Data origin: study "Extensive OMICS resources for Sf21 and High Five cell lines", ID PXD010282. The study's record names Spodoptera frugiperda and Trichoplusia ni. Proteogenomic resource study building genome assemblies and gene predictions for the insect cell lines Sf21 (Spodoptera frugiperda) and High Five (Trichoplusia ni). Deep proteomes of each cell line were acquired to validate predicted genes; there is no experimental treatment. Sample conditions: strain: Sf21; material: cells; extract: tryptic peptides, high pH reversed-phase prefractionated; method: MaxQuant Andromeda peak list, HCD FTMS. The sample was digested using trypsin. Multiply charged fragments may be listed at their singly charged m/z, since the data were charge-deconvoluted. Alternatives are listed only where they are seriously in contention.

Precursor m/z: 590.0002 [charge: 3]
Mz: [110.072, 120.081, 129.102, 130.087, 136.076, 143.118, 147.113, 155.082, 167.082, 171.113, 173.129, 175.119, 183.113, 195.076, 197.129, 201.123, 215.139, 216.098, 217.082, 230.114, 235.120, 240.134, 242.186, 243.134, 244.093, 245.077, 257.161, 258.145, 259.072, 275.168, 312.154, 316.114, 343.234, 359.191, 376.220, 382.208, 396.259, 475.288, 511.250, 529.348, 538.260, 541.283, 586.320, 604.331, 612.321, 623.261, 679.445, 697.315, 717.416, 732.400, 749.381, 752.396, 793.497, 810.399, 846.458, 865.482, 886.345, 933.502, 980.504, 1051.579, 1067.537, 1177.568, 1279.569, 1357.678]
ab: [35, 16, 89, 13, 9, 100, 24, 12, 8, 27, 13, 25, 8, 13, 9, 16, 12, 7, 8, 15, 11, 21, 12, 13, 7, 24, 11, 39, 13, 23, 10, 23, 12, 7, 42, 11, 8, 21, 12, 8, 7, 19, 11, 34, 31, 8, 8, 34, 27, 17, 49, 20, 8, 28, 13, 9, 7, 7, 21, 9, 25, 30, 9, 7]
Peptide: GLLKPGLNEEIEVTQK (confidence 99%)
Calculated mass: 1766.9778 Da
Matched intensity: 42%
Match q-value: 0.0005
Source protein: Probable rRNA-processing protein EBP2 homolog (LOC118262079, A0A9R0CTQ3)
Protein's organism: Spodoptera frugiperda
Precursor neutral mass: 1766.979 Da
Stretches of unproven order: G1-L2, L3-L7, T14-Q15
Assignments: [(129.10, "y1-H2O"), (130.09, "y1-NH3"), (143.12, "a2"), (147.11, "y1"), (171.11, "b2"), (257.16, "y2-H2O"), (258.15, "y2-NH3"), (359.19, "y3-NH3"), (376.22, "y3"), (382.21, "int. PGLN"), (396.26, "int. LKPG"), (475.29, "y4"), (511.25, "int. PGLNE"), (586.32, "y5-H2O"), (604.33, "y5"), (679.45, "b7"), (717.42, "y6"), (793.50, "b8"), (846.46, "y7"), (1051.58, "b10")]